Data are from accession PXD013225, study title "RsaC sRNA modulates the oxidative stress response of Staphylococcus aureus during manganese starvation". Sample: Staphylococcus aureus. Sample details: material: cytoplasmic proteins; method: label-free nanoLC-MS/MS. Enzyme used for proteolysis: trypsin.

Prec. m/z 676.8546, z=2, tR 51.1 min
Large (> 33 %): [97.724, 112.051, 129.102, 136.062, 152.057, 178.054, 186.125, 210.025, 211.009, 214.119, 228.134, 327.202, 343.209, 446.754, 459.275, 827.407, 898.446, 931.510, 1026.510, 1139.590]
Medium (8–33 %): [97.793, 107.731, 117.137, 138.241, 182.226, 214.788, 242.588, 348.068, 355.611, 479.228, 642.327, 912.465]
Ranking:
1. NVLQAGQGQNPAR - 99%
Molecular formula: C55H93N21O19
Calculated monoisotopic mass: 1351.6957 Da
Neutral mass: 1351.695 Da
Peak annotations: 186.125: a2; 214.119: b2; 327.202: b3; 343.209: y3; 642.327: y6; 827.407: y8; 898.446: y9; 1026.510: y10; 1139.590: y11